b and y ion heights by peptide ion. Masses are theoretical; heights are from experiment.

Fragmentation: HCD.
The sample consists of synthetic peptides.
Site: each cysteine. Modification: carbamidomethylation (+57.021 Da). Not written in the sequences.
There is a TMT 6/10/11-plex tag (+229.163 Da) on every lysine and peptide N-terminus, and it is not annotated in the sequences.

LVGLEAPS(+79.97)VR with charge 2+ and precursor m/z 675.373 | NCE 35
175.119	659	y_1
274.187	460	y_2
343.254	839	b_1
442.323	430	b_2
499.344	250	b_3
612.428	300	b_4
741.471	999	b_5
812.508	759	b_6

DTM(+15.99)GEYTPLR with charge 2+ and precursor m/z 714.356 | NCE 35
175.119	999	y_1
345.197	659	b_1
385.256	480	y_3
446.245	240	b_2
486.303	110	y_4
593.280	60	b_3
649.367	460	y_5
778.409	40	y_6
779.344	180	b_5
835.431	180	y_7
942.408	100	b_6
1043.455	100	b_7
1083.514	50	y_9
1253.592	50	b_9

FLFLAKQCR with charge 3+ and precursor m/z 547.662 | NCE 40
175.119	709	y_1
335.150	140	y_2
377.239	819	b_1
410.737	60	y_4(2+)
446.255	130	y_5(2+)
463.208	160	y_3
490.323	889	b_2
502.797	140	y_6(2+)
576.331	420	y_7(2+)
589.889	939	b_6(2+)
632.873	679	y_8(2+)
637.391	999	b_3
653.918	400	b_7(2+)
733.933	360	b_8(2+)
750.475	360	b_4
820.466	100	y_4
821.512	120	b_5
891.503	180	y_5
1004.587	120	y_6
1151.656	110	y_7
1264.740	50	y_8

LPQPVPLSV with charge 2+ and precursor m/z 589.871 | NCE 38
118.086	30	y_1
205.118	190	y_2
318.202	40	y_3
343.254	440	b_1
415.255	310	y_4
440.307	40	b_2
568.366	999	b_3
665.418	80	b_4
764.487	420	b_5
974.624	10	b_7

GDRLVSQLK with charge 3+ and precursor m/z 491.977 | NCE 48
279.664	489	b_3(2+)
287.192	163	b_1
336.206	76	b_4(2+)
376.276	999	y_1
385.740	22	b_5(2+)
402.219	478	b_2
429.256	109	b_6(2+)
458.805	76	y_6(2+)
489.360	456	y_2
493.285	109	b_7(2+)
536.856	65	y_7(2+)
558.320	109	b_3
617.418	98	y_3
704.450	239	y_4
803.519	43	y_5
857.504	87	b_6
916.603	43	y_6
985.563	54	b_7

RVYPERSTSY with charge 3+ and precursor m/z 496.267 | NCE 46
182.081	859	y_1
193.639	999	b_1(2+)
269.113	250	y_2
324.705	509	b_3(2+)
373.232	220	b_4(2+)
386.271	280	b_1
437.753	559	b_5(2+)
485.340	100	b_2
515.803	80	b_6(2+)
613.294	250	y_5
648.403	160	b_3
742.337	140	y_6
839.389	849	y_7
874.498	340	b_5
1002.453	130	y_8
1101.521	140	y_9

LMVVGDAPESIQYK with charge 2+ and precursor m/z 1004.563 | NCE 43
343.254	999	b_1
376.276	390	y_1
474.295	979	b_2
539.339	210	y_2
573.363	410	b_3
667.398	120	y_3
672.432	120	b_4
729.453	50	b_5
780.482	30	y_4
844.480	280	b_6
867.514	40	y_5
915.517	60	b_7
1093.609	40	y_7
1141.612	10	b_9
1164.646	30	y_8

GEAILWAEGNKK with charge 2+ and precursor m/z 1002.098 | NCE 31
376.276	480	y_1
416.234	320	b_2
487.271	440	b_3
600.355	949	b_4
645.882	140	y_7(2+)
713.440	999	b_5
794.485	170	y_10(2+)
814.464	200	b_11(2+)
847.577	80	y_3
899.519	509	b_6
904.598	529	y_4
970.556	939	b_7
1033.641	380	y_5
1099.599	410	b_8
1104.678	729	y_6
1270.663	100	b_10
1290.757	819	y_7
1403.841	599	y_8
1587.962	140	y_10
1627.921	90	b_11

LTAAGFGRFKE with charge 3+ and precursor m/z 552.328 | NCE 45
148.060	50	y_1
343.254	729	b_1
404.748	40	y_4(2+)
433.258	30	y_5(2+)
444.302	529	b_2
502.298	130	b_8(2+)
505.318	599	y_2
506.793	30	y_6(2+)
515.339	849	b_3
535.303	40	y_7(2+)
570.822	100	y_8(2+)
586.376	539	b_4
606.340	110	y_9(2+)
643.398	999	b_5
652.387	599	y_3
656.864	310	y_10(2+)
790.466	120	b_6
847.488	90	b_7
865.509	70	y_5
1069.599	80	y_7
1140.636	110	y_8
1150.657	30	b_9
1211.673	80	y_9
1312.721	50	y_10

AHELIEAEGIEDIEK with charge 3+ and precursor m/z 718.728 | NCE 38
219.637	50	b_2(2+)
284.158	619	b_3(2+)
301.207	100	b_1
340.700	999	b_4(2+)
376.276	739	y_1
397.242	380	b_5(2+)
438.266	250	b_2
461.763	789	b_6(2+)
488.282	40	y_6(2+)
497.282	340	b_7(2+)
505.318	839	y_2
561.803	100	b_8(2+)
567.309	669	b_3
581.314	40	y_8(2+)
590.314	190	b_9(2+)
618.402	430	y_3
680.393	739	b_4
733.429	410	y_4
793.477	320	b_5
862.472	400	y_5
922.520	200	b_6
975.556	50	y_6
993.557	80	b_7
1032.578	100	y_7
1122.599	50	b_8
1161.620	30	y_8
1179.621	80	b_9
1232.657	20	y_9

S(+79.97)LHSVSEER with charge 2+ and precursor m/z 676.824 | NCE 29
175.119	569	y_1
304.162	999	y_2
397.169	280	b_1
433.204	40	y_3
510.253	30	b_2
520.236	160	y_4
589.768	60	b_8(2+)
647.312	220	b_3
706.337	260	y_6
843.396	210	y_7
956.480	190	y_8
1049.487	100	b_7
1178.529	80	b_8

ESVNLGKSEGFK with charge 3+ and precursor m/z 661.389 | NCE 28
359.213	939	b_1
376.276	529	y_1
446.245	270	b_2
523.344	110	y_2
545.313	250	b_3
577.353	270	y_6(2+)
580.366	889	y_3
593.863	999	b_7(2+)
605.863	729	y_7(2+)
637.379	689	b_8(2+)
659.356	300	b_4
701.901	989	b_9(2+)
709.408	200	y_4
719.427	519	y_9(2+)
730.411	210	b_10(2+)
768.961	260	y_10(2+)
772.440	130	b_5
796.440	320	y_5
803.946	270	b_11(2+)
812.477	939	y_11(2+)
829.462	50	b_6